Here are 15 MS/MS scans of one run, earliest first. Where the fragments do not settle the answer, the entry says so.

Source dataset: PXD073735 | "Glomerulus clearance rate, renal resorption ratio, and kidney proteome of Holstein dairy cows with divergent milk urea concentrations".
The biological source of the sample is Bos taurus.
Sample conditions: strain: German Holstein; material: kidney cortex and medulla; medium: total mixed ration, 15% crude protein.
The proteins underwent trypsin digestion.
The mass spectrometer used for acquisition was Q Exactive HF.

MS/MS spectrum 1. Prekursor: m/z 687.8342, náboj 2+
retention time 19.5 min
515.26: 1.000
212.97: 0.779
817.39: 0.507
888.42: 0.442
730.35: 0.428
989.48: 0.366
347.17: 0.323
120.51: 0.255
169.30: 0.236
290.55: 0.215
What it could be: {"GALGSTASSQPAGRD": "90%"}
Chemical formula: C54H91N19O23
Explained intensity: 67%
Protein's organism: Bos taurus
Neutral mass: 1373.654 Da
Fragment assignments:
515.26: 1.000 y5
212.97: 0.779 unknown
817.39: 0.507 y8
888.42: 0.442 y9
730.35: 0.428 y7
989.48: 0.366 y10
347.17: 0.323 y3
120.51: 0.255 unknown
169.30: 0.236 unknown
290.55: 0.215 unknown

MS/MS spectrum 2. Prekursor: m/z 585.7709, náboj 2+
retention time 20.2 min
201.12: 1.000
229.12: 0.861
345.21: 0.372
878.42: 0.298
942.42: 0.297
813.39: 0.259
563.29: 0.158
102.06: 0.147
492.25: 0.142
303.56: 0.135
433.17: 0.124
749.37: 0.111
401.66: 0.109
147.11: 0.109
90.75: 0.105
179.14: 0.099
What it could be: {"VEESYAM[Oxidation]PTK": "99%"}
Chemical formula: C50H79N11O19S
Explained intensity: 84%
Protein's organism: Bos taurus
Neutral mass: 1169.527 Da
Fragment assignments:
201.12: 1.000 a2
229.12: 0.861 b2
345.21: 0.372 y3
878.42: 0.298 y8-CH4SO
942.42: 0.297 y8
813.39: 0.259 y7
563.29: 0.158 y5
102.06: 0.147 immonium E
492.25: 0.142 y4
303.56: 0.135 unknown
433.17: 0.124 unknown
749.37: 0.111 unknown
401.66: 0.109 unknown
147.11: 0.109 y1
90.75: 0.105 unknown
179.14: 0.099 unknown

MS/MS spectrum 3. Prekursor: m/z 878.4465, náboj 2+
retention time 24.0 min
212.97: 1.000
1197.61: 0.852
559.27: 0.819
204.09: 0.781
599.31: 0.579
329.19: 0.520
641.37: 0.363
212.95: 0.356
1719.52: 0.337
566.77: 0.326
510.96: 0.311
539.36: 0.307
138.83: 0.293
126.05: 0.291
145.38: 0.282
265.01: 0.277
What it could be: {"ISKDDPSEKDALQPGR": "60%"}
Neutral mass: 1754.878 Da
Fragment assignments:
212.97: 1.000 unknown
1197.61: 0.852 y11
559.27: 0.819 b5
204.09: 0.781 unknown
599.31: 0.579 y11^2
329.19: 0.520 y3
641.37: 0.363 y6
212.95: 0.356 unknown
1719.52: 0.337 unknown
566.77: 0.326 unknown
510.96: 0.311 unknown
539.36: 0.307 unknown
138.83: 0.293 unknown
126.05: 0.291 unknown
145.38: 0.282 unknown
265.01: 0.277 unknown

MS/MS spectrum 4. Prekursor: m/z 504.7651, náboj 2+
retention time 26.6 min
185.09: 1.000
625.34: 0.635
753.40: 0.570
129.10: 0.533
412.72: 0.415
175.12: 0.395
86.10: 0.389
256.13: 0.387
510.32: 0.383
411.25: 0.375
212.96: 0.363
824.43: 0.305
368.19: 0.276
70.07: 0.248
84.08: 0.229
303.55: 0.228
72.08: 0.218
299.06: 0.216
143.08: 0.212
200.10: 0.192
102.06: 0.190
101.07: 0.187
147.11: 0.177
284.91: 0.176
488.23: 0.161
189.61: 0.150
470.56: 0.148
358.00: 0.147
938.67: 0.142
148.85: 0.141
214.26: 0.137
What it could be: {"[Acetyl]-AAAQDVHVR": "99%"}
Chemical formula: C42H69N15O14
Explained intensity: 60%
Protein's organism: Bos taurus
Neutral mass: 1007.516 Da
Fragment assignments:
185.09: 1.000 b2
625.34: 0.635 y5
753.40: 0.570 y6
129.10: 0.533 unknown
412.72: 0.415 y7^2
175.12: 0.395 y1
86.10: 0.389 unknown
256.13: 0.387 b3
510.32: 0.383 y4
411.25: 0.375 y3
212.96: 0.363 unknown
824.43: 0.305 y7
368.19: 0.276 y6-H2O^2
70.07: 0.248 unknown
84.08: 0.229 unknown
303.55: 0.228 unknown
72.08: 0.218 immonium V
299.06: 0.216 unknown
143.08: 0.212 int. AA
200.10: 0.192 int. AQ
102.06: 0.190 unknown
101.07: 0.187 immonium Q
147.11: 0.177 unknown
284.91: 0.176 unknown
488.23: 0.161 unknown
189.61: 0.150 unknown
470.56: 0.148 unknown
358.00: 0.147 unknown
938.67: 0.142 unknown
148.85: 0.141 unknown
214.26: 0.137 unknown

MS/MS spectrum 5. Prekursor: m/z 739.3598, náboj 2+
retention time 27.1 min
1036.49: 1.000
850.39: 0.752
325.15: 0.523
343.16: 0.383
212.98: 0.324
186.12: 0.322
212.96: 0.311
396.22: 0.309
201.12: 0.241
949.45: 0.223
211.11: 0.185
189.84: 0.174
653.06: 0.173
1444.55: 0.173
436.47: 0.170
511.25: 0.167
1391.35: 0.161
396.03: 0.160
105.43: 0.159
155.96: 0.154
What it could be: {"EVNVSVGSQQSDTK": "90%"}
Chemical formula: C59H100N18O26
Explained intensity: 57%
Protein's organism: Bos taurus
Neutral mass: 1476.705 Da
Fragment assignments:
1036.49: 1.000 y10
850.39: 0.752 y8
325.15: 0.523 b3-H2O
343.16: 0.383 b3
212.98: 0.324 unknown
186.12: 0.322 unknown
212.96: 0.311 unknown
396.22: 0.309 unknown
201.12: 0.241 a2
949.45: 0.223 y9
211.11: 0.185 b2-H2O
189.84: 0.174 unknown
653.06: 0.173 unknown
1444.55: 0.173 unknown
436.47: 0.170 unknown
511.25: 0.167 b5-H2O
1391.35: 0.161 unknown
396.03: 0.160 unknown
105.43: 0.159 unknown
155.96: 0.154 unknown

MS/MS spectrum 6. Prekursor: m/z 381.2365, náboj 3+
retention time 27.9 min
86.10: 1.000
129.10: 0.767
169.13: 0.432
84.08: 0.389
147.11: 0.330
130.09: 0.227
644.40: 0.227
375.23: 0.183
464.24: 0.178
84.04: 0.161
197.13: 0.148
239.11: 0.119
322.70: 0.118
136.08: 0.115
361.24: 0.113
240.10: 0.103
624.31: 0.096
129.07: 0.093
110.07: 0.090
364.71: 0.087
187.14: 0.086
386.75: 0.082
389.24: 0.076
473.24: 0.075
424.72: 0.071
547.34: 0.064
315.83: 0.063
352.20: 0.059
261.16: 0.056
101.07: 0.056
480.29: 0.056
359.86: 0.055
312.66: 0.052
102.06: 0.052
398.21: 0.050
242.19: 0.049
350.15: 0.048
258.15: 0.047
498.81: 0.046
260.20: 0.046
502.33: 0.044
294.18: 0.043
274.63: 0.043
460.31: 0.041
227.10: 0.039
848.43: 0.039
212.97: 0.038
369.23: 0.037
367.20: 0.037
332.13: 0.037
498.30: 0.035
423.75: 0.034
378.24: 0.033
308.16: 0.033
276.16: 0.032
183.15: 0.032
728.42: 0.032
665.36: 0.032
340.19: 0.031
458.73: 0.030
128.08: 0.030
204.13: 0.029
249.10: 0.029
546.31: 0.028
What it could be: {"QQIKPSVTIK": "99%"}
Chemical formula: C51H92N14O15
Explained intensity: 62%
Protein's organism: Bos taurus
Neutral mass: 1140.688 Da
Fragment assignments:
86.10: 1.000 immonium L/I
129.10: 0.767 y1-H2O
169.13: 0.432 unknown
84.08: 0.389 immonium K-NH3
147.11: 0.330 y1
130.09: 0.227 y1-NH3
644.40: 0.227 y6
375.23: 0.183 precursor-H2O^3
464.24: 0.178 unknown
84.04: 0.161 immonium Q-NH3
197.13: 0.148 unknown
239.11: 0.119 b2-H2O
322.70: 0.118 y6^2
136.08: 0.115 unknown
361.24: 0.113 y3
240.10: 0.103 b2-NH3
624.31: 0.096 unknown
129.07: 0.093 unknown
110.07: 0.090 unknown
364.71: 0.087 unknown
187.14: 0.086 unknown
386.75: 0.082 y7^2
389.24: 0.076 unknown
473.24: 0.075 unknown
424.72: 0.071 unknown
547.34: 0.064 y5
315.83: 0.063 unknown
352.20: 0.059 b3-H2O
261.16: 0.056 unknown
101.07: 0.056 a1
480.29: 0.056 b4-H2O
359.86: 0.055 unknown
312.66: 0.052 unknown
102.06: 0.052 unknown
398.21: 0.050 unknown
242.19: 0.049 y2-H2O
350.15: 0.048 unknown
258.15: 0.047 unknown
498.81: 0.046 y9-NH3^2
260.20: 0.046 y2
502.33: 0.044 unknown
294.18: 0.043 unknown
274.63: 0.043 unknown
460.31: 0.041 y4
227.10: 0.039 unknown
848.43: 0.039 unknown
212.97: 0.038 unknown
369.23: 0.037 unknown
367.20: 0.037 unknown
332.13: 0.037 unknown
498.30: 0.035 b4
423.75: 0.034 unknown
378.24: 0.033 y7-NH3^2
308.16: 0.033 unknown
276.16: 0.032 unknown
183.15: 0.032 unknown
728.42: 0.032 unknown
665.36: 0.032 b6-NH3
340.19: 0.031 unknown
458.73: 0.030 unknown
128.08: 0.030 unknown
204.13: 0.029 unknown
249.10: 0.029 unknown
546.31: 0.028 unknown

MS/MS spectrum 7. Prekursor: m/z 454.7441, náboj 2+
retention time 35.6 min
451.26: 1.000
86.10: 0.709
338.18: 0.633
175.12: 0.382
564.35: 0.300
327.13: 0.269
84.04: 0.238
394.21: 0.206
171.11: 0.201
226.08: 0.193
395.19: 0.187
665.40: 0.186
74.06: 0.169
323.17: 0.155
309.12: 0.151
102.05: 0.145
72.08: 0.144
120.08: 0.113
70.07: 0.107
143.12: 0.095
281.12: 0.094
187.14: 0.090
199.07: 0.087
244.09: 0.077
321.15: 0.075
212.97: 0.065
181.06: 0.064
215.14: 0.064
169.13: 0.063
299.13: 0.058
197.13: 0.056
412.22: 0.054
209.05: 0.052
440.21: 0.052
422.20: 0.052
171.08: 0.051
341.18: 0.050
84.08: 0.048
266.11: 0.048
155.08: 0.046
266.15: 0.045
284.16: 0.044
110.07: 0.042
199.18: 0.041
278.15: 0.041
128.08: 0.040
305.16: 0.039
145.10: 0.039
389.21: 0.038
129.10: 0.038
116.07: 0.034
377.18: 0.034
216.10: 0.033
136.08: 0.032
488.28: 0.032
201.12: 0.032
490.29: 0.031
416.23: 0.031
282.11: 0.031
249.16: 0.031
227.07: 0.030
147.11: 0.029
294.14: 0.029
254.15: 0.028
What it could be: {"ENTLLYR": "99%"}
Chemical formula: C40H65N11O13
Explained intensity: 62%
Neutral mass: 907.474 Da
Fragment assignments:
451.26: 1.000 y3
86.10: 0.709 immonium L/I
338.18: 0.633 y2
175.12: 0.382 y1
564.35: 0.300 y4
327.13: 0.269 b3-H2O
84.04: 0.238 immonium E-H2O
394.21: 0.206 unknown
171.11: 0.201 unknown
226.08: 0.193 b2-H2O
395.19: 0.187 unknown
665.40: 0.186 y5
74.06: 0.169 immonium T
323.17: 0.155 unknown
309.12: 0.151 unknown
102.05: 0.145 a1
72.08: 0.144 unknown
120.08: 0.113 unknown
70.07: 0.107 unknown
143.12: 0.095 unknown
281.12: 0.094 unknown
187.14: 0.090 int. TL-CO
199.07: 0.087 unknown
244.09: 0.077 b2
321.15: 0.075 y2-NH3
212.97: 0.065 unknown
181.06: 0.064 unknown
215.14: 0.064 int. TL
169.13: 0.063 unknown
299.13: 0.058 unknown
197.13: 0.056 int. TL-H2O
412.22: 0.054 unknown
209.05: 0.052 unknown
440.21: 0.052 b4-H2O
422.20: 0.052 unknown
171.08: 0.051 unknown
341.18: 0.050 unknown
84.08: 0.048 unknown
266.11: 0.048 unknown
155.08: 0.046 unknown
266.15: 0.045 unknown
284.16: 0.044 unknown
110.07: 0.042 unknown
199.18: 0.041 unknown
278.15: 0.041 unknown
128.08: 0.040 unknown
305.16: 0.039 unknown
145.10: 0.039 unknown
389.21: 0.038 unknown
129.10: 0.038 unknown
116.07: 0.034 unknown
377.18: 0.034 unknown
216.10: 0.033 a2
136.08: 0.032 immonium Y
488.28: 0.032 unknown
201.12: 0.032 unknown
490.29: 0.031 unknown
416.23: 0.031 unknown
282.11: 0.031 unknown
249.16: 0.031 unknown
227.07: 0.030 b2-NH3
147.11: 0.029 unknown
294.14: 0.029 unknown
254.15: 0.028 unknown

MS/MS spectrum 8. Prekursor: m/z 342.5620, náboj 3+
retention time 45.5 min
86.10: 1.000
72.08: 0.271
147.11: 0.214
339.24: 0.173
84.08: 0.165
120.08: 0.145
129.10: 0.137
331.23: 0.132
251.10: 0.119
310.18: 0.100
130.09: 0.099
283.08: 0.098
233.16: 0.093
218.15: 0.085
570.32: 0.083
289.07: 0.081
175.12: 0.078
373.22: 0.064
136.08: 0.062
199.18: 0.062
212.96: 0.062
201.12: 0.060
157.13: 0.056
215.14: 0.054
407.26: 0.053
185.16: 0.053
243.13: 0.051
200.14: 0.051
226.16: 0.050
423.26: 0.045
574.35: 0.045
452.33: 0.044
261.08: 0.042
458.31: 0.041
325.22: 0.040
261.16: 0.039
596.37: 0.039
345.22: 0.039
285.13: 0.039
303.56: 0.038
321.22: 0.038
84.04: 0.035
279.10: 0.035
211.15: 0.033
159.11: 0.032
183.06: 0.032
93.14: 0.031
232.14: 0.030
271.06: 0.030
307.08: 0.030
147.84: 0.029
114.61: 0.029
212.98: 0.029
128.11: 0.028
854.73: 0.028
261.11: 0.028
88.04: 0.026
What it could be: {"KPLIGSVLAK": "99%"}
Chemical formula: C48H88N12O12
Explained intensity: 56%
Protein's organism: Bos taurus
Neutral mass: 1024.664 Da
Fragment assignments:
86.10: 1.000 immonium L/I
72.08: 0.271 immonium V
147.11: 0.214 y1
339.24: 0.173 b3
84.08: 0.165 immonium K-NH3
120.08: 0.145 unknown
129.10: 0.137 y1-H2O
331.23: 0.132 y3
251.10: 0.119 unknown
310.18: 0.100 unknown
130.09: 0.099 y1-NH3
283.08: 0.098 unknown
233.16: 0.093 unknown
218.15: 0.085 y2
570.32: 0.083 unknown
289.07: 0.081 unknown
175.12: 0.078 unknown
373.22: 0.064 unknown
136.08: 0.062 unknown
199.18: 0.062 unknown
212.96: 0.062 unknown
201.12: 0.060 y2-NH3
157.13: 0.056 unknown
215.14: 0.054 unknown
407.26: 0.053 unknown
185.16: 0.053 unknown
243.13: 0.051 unknown
200.14: 0.051 y2-H2O
226.16: 0.050 b2
423.26: 0.045 unknown
574.35: 0.045 y6
452.33: 0.044 b4
261.08: 0.042 unknown
458.31: 0.041 unknown
325.22: 0.040 unknown
261.16: 0.039 unknown
596.37: 0.039 b6
345.22: 0.039 unknown
285.13: 0.039 unknown
303.56: 0.038 unknown
321.22: 0.038 b3-H2O
84.04: 0.035 unknown
279.10: 0.035 unknown
211.15: 0.033 int. PL
159.11: 0.032 unknown
183.06: 0.032 unknown
93.14: 0.031 unknown
232.14: 0.030 unknown
271.06: 0.030 unknown
307.08: 0.030 unknown
147.84: 0.029 unknown
114.61: 0.029 unknown
212.98: 0.029 unknown
128.11: 0.028 unknown
854.73: 0.028 unknown
261.11: 0.028 unknown
88.04: 0.026 unknown

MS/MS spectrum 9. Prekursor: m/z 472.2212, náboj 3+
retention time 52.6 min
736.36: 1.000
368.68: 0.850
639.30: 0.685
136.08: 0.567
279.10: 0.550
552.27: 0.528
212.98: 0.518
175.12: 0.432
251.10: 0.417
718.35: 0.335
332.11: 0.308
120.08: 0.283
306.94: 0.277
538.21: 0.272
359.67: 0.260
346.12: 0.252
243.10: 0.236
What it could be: {"SEDYALPSYVDR": "90%"}
Chemical formula: C62H91N15O23
Explained intensity: 76%
Protein's organism: Bos taurus
Neutral mass: 1413.642 Da
Fragment assignments:
736.36: 1.000 y6
368.68: 0.850 y6^2
639.30: 0.685 y5
136.08: 0.567 immonium Y
279.10: 0.550 int. DY
552.27: 0.528 y4
212.98: 0.518 unknown
175.12: 0.432 y1
251.10: 0.417 int. SY
718.35: 0.335 y6-H2O
332.11: 0.308 b3
120.08: 0.283 unknown
306.94: 0.277 unknown
538.21: 0.272 unknown
359.67: 0.260 y6-H2O^2
346.12: 0.252 unknown
243.10: 0.236 unknown

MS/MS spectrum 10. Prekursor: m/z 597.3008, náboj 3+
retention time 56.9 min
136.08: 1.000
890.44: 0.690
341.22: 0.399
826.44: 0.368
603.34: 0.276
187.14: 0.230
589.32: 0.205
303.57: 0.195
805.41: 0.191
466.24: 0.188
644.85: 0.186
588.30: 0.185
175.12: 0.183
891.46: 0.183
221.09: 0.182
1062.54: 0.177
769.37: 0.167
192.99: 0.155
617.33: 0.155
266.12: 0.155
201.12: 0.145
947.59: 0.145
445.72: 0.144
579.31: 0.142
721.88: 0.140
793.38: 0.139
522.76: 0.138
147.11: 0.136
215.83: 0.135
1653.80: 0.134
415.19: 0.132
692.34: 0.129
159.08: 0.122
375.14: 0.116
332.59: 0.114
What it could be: {"YGTSIAGHIPTGFM[Oxidation]PPK": "90%"}
Chemical formula: C82H124N20O23S
Explained intensity: 48%
Protein's organism: Bos taurus
Neutral mass: 1788.881 Da
Fragment assignments:
136.08: 1.000 immonium Y
890.44: 0.690 y8
341.22: 0.399 y3
826.44: 0.368 y8-CH4SO
603.34: 0.276 unknown
187.14: 0.230 unknown
589.32: 0.205 unknown
303.57: 0.195 unknown
805.41: 0.191 unknown
466.24: 0.188 unknown
644.85: 0.186 unknown
588.30: 0.185 unknown
175.12: 0.183 unknown
891.46: 0.183 unknown
221.09: 0.182 b2
1062.54: 0.177 unknown
769.37: 0.167 unknown
192.99: 0.155 unknown
617.33: 0.155 unknown
266.12: 0.155 int. AGH
201.12: 0.145 int. SI
947.59: 0.145 unknown
445.72: 0.144 y8^2
579.31: 0.142 unknown
721.88: 0.140 unknown
793.38: 0.139 y7
522.76: 0.138 unknown
147.11: 0.136 y1
215.83: 0.135 unknown
1653.80: 0.134 unknown
415.19: 0.132 unknown
692.34: 0.129 y6
159.08: 0.122 int. GT
375.14: 0.116 unknown
332.59: 0.114 unknown

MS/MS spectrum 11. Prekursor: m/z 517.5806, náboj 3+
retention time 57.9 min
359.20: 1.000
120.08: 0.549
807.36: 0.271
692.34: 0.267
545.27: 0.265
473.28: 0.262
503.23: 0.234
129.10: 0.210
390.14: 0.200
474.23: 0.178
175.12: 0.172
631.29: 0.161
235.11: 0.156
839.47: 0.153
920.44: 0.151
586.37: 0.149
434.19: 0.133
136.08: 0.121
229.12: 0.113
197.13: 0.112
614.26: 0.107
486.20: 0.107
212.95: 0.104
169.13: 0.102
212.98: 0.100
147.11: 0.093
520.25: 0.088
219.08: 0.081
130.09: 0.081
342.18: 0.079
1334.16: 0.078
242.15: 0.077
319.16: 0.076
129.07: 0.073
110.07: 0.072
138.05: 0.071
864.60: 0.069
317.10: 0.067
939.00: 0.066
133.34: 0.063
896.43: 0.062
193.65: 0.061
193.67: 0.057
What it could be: {"AM[Oxidation]GNLQIDFADPSR": "99%"}
Chemical formula: C65H103N19O23S
Explained intensity: 60%
Protein's organism: Bos taurus
Neutral mass: 1549.720 Da
Fragment assignments:
359.20: 1.000 y3
120.08: 0.549 immonium F
807.36: 0.271 y7
692.34: 0.267 y6
545.27: 0.265 y5
473.28: 0.262 unknown
503.23: 0.234 b5
129.10: 0.210 unknown
390.14: 0.200 b4
474.23: 0.178 y4
175.12: 0.172 y1
631.29: 0.161 b6
235.11: 0.156 unknown
839.47: 0.153 unknown
920.44: 0.151 y8
586.37: 0.149 unknown
434.19: 0.133 unknown
136.08: 0.121 unknown
229.12: 0.113 int. ID
197.13: 0.112 unknown
614.26: 0.107 b6-NH3
486.20: 0.107 b5-NH3
212.95: 0.104 unknown
169.13: 0.102 unknown
212.98: 0.100 unknown
147.11: 0.093 unknown
520.25: 0.088 unknown
219.08: 0.081 b2
130.09: 0.081 unknown
342.18: 0.079 y3-NH3
1334.16: 0.078 unknown
242.15: 0.077 int. LQ
319.16: 0.076 unknown
129.07: 0.073 unknown
110.07: 0.072 unknown
138.05: 0.071 unknown
864.60: 0.069 unknown
317.10: 0.067 unknown
939.00: 0.066 unknown
133.34: 0.063 unknown
896.43: 0.062 unknown
193.65: 0.061 unknown
193.67: 0.057 unknown

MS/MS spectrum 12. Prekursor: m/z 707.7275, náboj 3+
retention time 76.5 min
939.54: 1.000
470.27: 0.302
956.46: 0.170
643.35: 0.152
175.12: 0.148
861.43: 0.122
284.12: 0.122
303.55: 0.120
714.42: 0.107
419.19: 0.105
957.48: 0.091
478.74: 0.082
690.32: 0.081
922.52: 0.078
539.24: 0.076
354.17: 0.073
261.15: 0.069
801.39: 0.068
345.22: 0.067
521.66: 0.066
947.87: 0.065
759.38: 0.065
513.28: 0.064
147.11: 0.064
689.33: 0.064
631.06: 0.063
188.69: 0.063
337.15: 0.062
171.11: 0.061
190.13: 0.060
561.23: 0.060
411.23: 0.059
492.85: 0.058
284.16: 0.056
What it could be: {"QSLVEDQVGLLPQQLQAVR": "90%"}
Chemical formula: C92H157N27O30
Explained intensity: 52%
Protein's organism: Bos taurus
Neutral mass: 2120.161 Da
Fragment assignments:
939.54: 1.000 y8
470.27: 0.302 y8^2
956.46: 0.170 b9
643.35: 0.152 unknown
175.12: 0.148 y1
861.43: 0.122 unknown
284.12: 0.122 unknown
303.55: 0.120 unknown
714.42: 0.107 y6
419.19: 0.105 unknown
957.48: 0.091 unknown
478.74: 0.082 unknown
690.32: 0.081 unknown
922.52: 0.078 y8-NH3
539.24: 0.076 unknown
354.17: 0.073 int. PQQ
261.15: 0.069 unknown
801.39: 0.068 unknown
345.22: 0.067 y3
521.66: 0.066 unknown
947.87: 0.065 unknown
759.38: 0.065 unknown
513.28: 0.064 unknown
147.11: 0.064 unknown
689.33: 0.064 unknown
631.06: 0.063 unknown
188.69: 0.063 unknown
337.15: 0.062 unknown
171.11: 0.061 int. GL
190.13: 0.060 unknown
561.23: 0.060 unknown
411.23: 0.059 b4-NH3
492.85: 0.058 unknown
284.16: 0.056 unknown

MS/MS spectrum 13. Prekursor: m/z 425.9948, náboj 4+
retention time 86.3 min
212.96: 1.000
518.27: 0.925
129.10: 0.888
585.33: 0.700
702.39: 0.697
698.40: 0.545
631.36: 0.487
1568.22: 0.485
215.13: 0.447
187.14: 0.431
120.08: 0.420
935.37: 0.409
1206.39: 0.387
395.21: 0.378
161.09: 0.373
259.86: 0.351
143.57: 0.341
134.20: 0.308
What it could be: {"LKVDELITSAISHFK": "90%"}
Chemical formula: C78H129N19O23
Explained intensity: 53%
Protein's organism: Bos taurus
Neutral mass: 1699.950 Da
Fragment assignments:
212.96: 1.000 unknown
518.27: 0.925 y4
129.10: 0.888 y1-H2O
585.33: 0.700 b5
702.39: 0.697 y6
698.40: 0.545 b6
631.36: 0.487 y5
1568.22: 0.485 unknown
215.13: 0.447 unknown
187.14: 0.431 unknown
120.08: 0.420 immonium F
935.37: 0.409 unknown
1206.39: 0.387 unknown
395.21: 0.378 y7^2
161.09: 0.373 unknown
259.86: 0.351 unknown
143.57: 0.341 unknown
134.20: 0.308 unknown

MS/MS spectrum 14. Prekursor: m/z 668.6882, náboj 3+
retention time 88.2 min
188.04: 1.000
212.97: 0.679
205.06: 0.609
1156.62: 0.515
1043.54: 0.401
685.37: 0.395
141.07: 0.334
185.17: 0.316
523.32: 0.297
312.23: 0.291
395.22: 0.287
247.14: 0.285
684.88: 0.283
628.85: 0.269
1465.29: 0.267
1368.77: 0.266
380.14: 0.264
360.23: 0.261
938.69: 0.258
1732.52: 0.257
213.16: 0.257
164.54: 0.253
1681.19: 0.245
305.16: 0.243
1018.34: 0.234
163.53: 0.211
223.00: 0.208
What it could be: {"GM[Oxidation]GGAFVLVLYDEIKKFT": "90%"}
Chemical formula: C94H146N20O26S
Explained intensity: 39%
Neutral mass: 2003.043 Da
Fragment assignments:
188.04: 1.000 unknown
212.97: 0.679 unknown
205.06: 0.609 b2
1156.62: 0.515 y9
1043.54: 0.401 y8
685.37: 0.395 unknown
141.07: 0.334 b2-CH4SO
185.17: 0.316 unknown
523.32: 0.297 y4
312.23: 0.291 int. VLV
395.22: 0.287 y3
247.14: 0.285 unknown
684.88: 0.283 y11^2
628.85: 0.269 unknown
1465.29: 0.267 unknown
1368.77: 0.266 y11
380.14: 0.264 unknown
360.23: 0.261 int. FVL
938.69: 0.258 unknown
1732.52: 0.257 unknown
213.16: 0.257 unknown
164.54: 0.253 unknown
1681.19: 0.245 unknown
305.16: 0.243 unknown
1018.34: 0.234 unknown
163.53: 0.211 unknown
223.00: 0.208 unknown

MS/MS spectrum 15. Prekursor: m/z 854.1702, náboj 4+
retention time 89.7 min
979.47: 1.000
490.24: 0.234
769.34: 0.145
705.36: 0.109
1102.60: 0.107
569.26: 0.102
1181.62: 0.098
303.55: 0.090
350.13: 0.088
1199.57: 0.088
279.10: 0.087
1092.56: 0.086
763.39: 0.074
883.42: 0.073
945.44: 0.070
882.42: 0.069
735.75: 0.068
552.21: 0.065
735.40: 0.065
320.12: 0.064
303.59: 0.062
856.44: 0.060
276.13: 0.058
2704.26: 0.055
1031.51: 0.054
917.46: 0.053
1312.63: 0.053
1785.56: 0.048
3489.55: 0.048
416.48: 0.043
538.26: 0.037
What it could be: {"GFDPVSTVVHELTFQAMAYDLLPIENDTYK": "60%"}
Neutral mass: 3412.652 Da
Fragment assignments:
979.47: 1.000 y8
490.24: 0.234 y8^2
769.34: 0.145 y6
705.36: 0.109 unknown
1102.60: 0.107 unknown
569.26: 0.102 int. PIEND
1181.62: 0.098 unknown
303.55: 0.090 unknown
350.13: 0.088 int. AYD
1199.57: 0.088 unknown
279.10: 0.087 int. YD
1092.56: 0.086 y9
763.39: 0.074 unknown
883.42: 0.073 y7 13C
945.44: 0.070 unknown
882.42: 0.069 y7
735.75: 0.068 unknown
552.21: 0.065 unknown
735.40: 0.065 unknown
320.12: 0.064 b3
303.59: 0.062 unknown
856.44: 0.060 unknown
276.13: 0.058 int. FQ
2704.26: 0.055 unknown
1031.51: 0.054 unknown
917.46: 0.053 unknown
1312.63: 0.053 unknown
1785.56: 0.048 unknown
3489.55: 0.048 unknown
416.48: 0.043 unknown
538.26: 0.037 unknown